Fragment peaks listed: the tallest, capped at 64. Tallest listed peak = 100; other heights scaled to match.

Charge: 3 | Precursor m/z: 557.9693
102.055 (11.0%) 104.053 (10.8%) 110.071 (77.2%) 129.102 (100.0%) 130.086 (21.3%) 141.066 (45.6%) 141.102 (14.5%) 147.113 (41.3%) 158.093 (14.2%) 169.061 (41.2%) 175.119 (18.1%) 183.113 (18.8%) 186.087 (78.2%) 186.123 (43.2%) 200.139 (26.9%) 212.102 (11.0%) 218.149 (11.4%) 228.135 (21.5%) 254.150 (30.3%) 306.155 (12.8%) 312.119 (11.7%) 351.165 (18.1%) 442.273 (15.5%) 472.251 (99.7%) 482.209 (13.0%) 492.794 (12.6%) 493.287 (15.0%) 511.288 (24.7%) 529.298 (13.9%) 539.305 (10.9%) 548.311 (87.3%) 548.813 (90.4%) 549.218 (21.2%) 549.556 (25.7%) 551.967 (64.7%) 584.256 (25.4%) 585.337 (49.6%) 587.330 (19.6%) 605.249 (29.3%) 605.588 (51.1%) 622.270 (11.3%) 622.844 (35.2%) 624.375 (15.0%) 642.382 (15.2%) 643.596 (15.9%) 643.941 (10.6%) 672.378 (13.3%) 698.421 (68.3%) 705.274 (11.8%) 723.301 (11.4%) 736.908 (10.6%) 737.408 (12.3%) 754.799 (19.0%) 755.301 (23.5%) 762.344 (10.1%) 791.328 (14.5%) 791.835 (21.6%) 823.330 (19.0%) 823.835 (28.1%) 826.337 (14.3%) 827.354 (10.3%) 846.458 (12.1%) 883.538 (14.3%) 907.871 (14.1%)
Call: QAEVAAQKELDDVKK (fairly high, 90%)
Mods: none
Monoisotopic mass: 1670.8839 Da
Mass error: +1.3 ppm
Share of listed intensity explained: 20%
Bonds covered: 6 of 14
From protein: ATP synthase subunit b (atpF, A0A139LI99)
Protein positions: 97-111
Peak labels: immonium E at 102.055; y(1)-H2O at 129.102; y(1)-NH3 at 130.086; y(1) at 147.113; b(3)-NH3 at 312.119; precursor-H2O+++ at 551.967; y(10)++ at 587.330; y(11)++ at 622.844; y(12)++ at 672.378; y(13)++ at 736.908; y(13)++ iso1 at 737.408; y(7) at 846.458
Likely also present: ETGKLIPAER (2+), giving y(1) at 175.119; y(4) at 472.251; b(5) at 529.298; y(5) at 585.337; b(6) at 642.382; y(6) at 698.421; y(8) at 883.538

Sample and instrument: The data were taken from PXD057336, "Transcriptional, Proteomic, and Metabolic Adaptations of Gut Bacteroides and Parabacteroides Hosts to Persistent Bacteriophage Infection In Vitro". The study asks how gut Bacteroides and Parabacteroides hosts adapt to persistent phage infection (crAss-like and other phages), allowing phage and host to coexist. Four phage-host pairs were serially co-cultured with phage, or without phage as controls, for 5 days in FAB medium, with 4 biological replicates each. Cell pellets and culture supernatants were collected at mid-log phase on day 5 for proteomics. The protease here was trypsin. Recorded with HCD fragmentation (instrument: Orbitrap Exploris 480).